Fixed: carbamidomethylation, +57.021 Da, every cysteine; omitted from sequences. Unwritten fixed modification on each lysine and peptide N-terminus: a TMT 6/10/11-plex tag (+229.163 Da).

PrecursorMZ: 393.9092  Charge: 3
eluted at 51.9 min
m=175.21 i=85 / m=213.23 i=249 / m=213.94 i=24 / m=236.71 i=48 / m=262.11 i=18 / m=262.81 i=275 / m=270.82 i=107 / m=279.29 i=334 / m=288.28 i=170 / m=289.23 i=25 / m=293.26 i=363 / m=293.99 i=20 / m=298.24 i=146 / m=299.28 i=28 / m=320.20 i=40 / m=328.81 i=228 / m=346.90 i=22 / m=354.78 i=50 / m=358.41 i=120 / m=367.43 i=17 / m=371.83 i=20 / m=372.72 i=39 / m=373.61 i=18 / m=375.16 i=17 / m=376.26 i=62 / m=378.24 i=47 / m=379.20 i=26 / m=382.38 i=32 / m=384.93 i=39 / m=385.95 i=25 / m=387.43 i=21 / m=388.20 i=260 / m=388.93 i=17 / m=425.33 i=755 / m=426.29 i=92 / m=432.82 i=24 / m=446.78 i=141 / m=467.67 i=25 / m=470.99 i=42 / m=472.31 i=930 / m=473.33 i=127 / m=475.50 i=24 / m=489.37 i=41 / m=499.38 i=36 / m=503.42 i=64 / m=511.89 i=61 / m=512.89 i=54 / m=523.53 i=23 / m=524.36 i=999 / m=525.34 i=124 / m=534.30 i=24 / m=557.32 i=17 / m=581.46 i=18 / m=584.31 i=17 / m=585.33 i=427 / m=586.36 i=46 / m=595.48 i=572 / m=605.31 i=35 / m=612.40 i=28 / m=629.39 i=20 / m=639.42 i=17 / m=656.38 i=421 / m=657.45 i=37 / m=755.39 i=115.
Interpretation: QNLAVHIR
Estimated confidence: 99%
Modified residues: only the fixed ones; Elemental formula: C49[13C]4H91N16[15N]O13; Theoretical neutral mass: 1178.7087 Da; Share of listed intensity explained: 82%; Bond coverage: 7 of 7; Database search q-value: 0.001; Taxon: Paratrimastix pyriformis; Precursor neutral mass: 1178.706 Da; Cleavage: one end was not made by the enzyme
Labelled peaks: 524.36 = y4; 472.31 = b2; 425.33 = y3; 595.48 = y5; 585.33 = b3; 656.38 = b4; 293.26 = b3²⁺; 262.81 = y4²⁺; 388.20 = prec-H2O³⁺; 213.23 = y3²⁺; 328.81 = b4²⁺; 288.28 = y2; 298.24 = y5²⁺; 446.78 = b6²⁺; 473.33 = b2 M+1; 525.34 = y4 M+1; 358.41 = b1; 755.39 = b5; 426.29 = y3 M+1; 175.21 = y1; 503.42 = b7²⁺; 354.78 = y6²⁺; 378.24 = b5²⁺; 586.36 = b3 M+1; 657.45 = b4 M+1

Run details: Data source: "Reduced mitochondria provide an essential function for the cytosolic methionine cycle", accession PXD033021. The origin of the sample is Paratrimastix pyriformis. Sample conditions: material: cells; tmt channels: differential centrifugation subcellular fractions (LOPIT). The peptides come from proteins digested with trypsin. Fragmentation: CID; instrument: Orbitrap Fusion. The fragment scans are low resolution (about ±0.5 m/z).